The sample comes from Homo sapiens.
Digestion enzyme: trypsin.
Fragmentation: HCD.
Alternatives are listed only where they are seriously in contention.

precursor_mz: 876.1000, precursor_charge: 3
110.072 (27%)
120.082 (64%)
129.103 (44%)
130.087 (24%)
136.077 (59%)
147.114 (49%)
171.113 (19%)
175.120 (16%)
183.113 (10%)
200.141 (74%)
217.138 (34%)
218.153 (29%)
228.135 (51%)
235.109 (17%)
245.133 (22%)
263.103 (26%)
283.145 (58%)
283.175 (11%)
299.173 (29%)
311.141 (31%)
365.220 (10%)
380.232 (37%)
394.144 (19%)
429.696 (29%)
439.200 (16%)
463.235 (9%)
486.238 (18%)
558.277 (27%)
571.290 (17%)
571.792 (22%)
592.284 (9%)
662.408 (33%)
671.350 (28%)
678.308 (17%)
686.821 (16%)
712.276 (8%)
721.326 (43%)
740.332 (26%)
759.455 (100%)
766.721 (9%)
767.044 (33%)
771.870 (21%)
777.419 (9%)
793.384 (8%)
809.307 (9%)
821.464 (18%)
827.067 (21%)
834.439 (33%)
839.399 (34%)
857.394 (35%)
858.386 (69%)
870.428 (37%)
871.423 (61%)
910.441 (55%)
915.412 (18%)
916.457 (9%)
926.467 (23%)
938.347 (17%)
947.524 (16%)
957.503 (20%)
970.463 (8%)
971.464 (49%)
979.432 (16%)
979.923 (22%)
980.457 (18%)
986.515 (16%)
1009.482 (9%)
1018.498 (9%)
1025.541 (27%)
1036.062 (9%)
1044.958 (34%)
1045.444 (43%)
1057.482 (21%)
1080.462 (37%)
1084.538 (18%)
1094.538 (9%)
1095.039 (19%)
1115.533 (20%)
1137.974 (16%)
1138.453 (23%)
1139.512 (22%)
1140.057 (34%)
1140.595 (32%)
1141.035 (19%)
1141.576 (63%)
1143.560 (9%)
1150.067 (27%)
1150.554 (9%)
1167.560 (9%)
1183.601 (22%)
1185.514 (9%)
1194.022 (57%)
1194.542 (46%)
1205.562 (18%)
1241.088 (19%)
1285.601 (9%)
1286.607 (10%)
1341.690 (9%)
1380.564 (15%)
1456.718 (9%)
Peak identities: y1 at 147.114 | y2 at 218.153 | y4 at 463.235 | y5 at 592.284 | y6 at 721.326 | y7 at 858.386 | y7²⁺ at 429.696 | y8 at 971.464 | y8²⁺ at 486.238 | y9 at 1084.538 | y10 at 1141.576 | y10²⁺ at 571.290 | y12 at 1341.690 | y12²⁺ at 671.350 | y13 at 1456.718 | y16²⁺ at 916.457 | y19²⁺ at 1094.538 | b2 at 311.141 | b3 at 439.200 | b8 at 1057.482 | b10 at 1285.601 | b11²⁺ at 686.821 | b13²⁺ at 771.870 | y1-H2O at 129.103 | y1-NH3 at 130.087 | y2-H2O at 200.141 | y20-NH3²⁺ at 1150.067 | b11-NH3²⁺ at 678.308 | b17-NH3²⁺ at 1009.482 | a2 at 283.145 | precursor-NH3³⁺ at 870.428 | H immonium at 110.072 | F immonium at 120.082 | Y immonium at 136.077 | y10²⁺ isotope at 571.792 | y19²⁺ isotope at 1095.039 | b10 isotope at 1286.607
ID: FYQNNKDFIDSLGLLHEQ(+0.98)NMAK 90% or FYQNNKDFIDSLGLLHEQN(+0.98)MAK 5%
Too few site-determining ions to place the modification firmly.
Elemental formula: C117H176N30O37S; Calculated mass: 2625.2533 Da; Mass error: +9.4 ppm; Share of listed intensity explained: 41%; Source protein: Eukaryotic translation initiation factor 3 subunit M (EIF3M, Q7L2H7); Location: 255-276; Precursor neutral mass: 2625.278 Da; Order not fixed by the main ion series: F1-Y2, N4-K6, D7-F8, N19-M20